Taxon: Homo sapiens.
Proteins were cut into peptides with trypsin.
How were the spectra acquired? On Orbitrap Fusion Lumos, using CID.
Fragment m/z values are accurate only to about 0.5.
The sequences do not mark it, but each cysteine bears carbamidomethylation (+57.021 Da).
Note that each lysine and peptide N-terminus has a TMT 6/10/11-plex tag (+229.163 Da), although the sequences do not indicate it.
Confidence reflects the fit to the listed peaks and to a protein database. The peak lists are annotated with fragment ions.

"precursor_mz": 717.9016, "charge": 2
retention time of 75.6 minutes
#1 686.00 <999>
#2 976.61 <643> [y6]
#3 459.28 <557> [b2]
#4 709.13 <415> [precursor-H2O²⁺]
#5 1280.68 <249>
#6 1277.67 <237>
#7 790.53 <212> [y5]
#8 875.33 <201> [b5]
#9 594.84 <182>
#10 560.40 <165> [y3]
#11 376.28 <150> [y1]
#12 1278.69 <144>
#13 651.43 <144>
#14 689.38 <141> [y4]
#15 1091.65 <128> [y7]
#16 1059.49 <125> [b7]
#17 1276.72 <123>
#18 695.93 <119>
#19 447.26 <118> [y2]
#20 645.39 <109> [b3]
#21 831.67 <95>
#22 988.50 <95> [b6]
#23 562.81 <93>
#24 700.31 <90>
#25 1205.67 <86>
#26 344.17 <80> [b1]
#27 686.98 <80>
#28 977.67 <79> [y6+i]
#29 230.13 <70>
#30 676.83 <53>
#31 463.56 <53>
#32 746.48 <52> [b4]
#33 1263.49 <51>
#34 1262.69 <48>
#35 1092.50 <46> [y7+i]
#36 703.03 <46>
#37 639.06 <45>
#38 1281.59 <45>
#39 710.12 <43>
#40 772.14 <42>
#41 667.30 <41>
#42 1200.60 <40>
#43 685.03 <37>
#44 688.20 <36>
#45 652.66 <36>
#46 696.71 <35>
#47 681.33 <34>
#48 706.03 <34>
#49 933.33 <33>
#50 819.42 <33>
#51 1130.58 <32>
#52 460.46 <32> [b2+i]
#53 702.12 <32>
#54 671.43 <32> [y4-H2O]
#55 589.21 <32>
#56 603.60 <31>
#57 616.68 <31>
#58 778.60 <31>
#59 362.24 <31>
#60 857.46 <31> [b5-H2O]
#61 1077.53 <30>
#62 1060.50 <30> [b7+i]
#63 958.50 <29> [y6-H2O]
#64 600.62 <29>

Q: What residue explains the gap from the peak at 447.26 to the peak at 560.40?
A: Between the peaks lies a gap of 113.14, matching leucine or isoleucine (L/I), for which the residue mass is 113.08.

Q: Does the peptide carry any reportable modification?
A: Modifications to report: none.

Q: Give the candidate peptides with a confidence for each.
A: {"NDWTELAK": "99%"}

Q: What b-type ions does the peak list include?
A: b1, b2, b3, b4, b5, b6 and b7.

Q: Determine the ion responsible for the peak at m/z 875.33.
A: The identity of the m/z 875.33 peak is b5: the first 5 residues (NDWTE), charge 1+.

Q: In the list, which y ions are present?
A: y1, y2, y3, y4, y5, y6 and y7.